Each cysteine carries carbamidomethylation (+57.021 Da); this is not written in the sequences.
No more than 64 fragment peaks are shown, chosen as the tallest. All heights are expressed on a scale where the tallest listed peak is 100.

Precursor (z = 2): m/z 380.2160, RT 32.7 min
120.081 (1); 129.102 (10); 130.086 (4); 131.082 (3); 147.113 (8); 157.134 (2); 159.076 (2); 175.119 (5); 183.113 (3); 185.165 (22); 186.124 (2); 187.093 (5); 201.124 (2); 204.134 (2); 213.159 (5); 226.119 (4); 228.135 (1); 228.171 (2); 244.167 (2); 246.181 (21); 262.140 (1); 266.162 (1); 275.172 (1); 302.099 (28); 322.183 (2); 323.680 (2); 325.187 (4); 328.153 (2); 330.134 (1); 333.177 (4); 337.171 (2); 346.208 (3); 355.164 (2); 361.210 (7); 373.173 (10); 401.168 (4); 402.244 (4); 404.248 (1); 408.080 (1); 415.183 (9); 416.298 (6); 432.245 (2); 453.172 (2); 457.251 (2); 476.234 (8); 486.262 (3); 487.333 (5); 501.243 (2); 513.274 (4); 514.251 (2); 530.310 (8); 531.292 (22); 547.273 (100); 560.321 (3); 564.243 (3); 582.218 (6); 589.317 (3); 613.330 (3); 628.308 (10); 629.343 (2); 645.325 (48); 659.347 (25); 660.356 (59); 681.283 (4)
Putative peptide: VIADN(deam)VK
Probability: 99%
Formula: C33H58N8O12 | Calculated mass: 758.4174 Da | Mass error: +0.0 ppm | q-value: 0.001 | Organism: Homo sapiens | Precursor neutral mass: 758.417 Da | Residues whose order the peaks leave open: none
Peak annotations:
129.102	y1-H2O+
130.086	y1-NH3+
147.113	y1+
185.165	a2+
213.159	b2+
228.171	y2-H2O+
246.181	y2+
302.099	internal ADN(deam)
361.210	y3+
401.168	internal ADN(deam)V
415.183	internal IADN(deam)
476.234	y4+
514.251	b5+
547.273	y5+
660.356	y6+

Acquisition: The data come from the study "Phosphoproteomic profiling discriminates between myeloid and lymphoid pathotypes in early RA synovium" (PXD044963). Organism(s): Homo sapiens. Experimental condition: material: synovial tissue biopsy; clinical group: rheumatoid arthritis, lymphoid pathotype; treatment: none (treatment-naive); extract: total proteome. enzyme=trypsin. MS used: Q Exactive.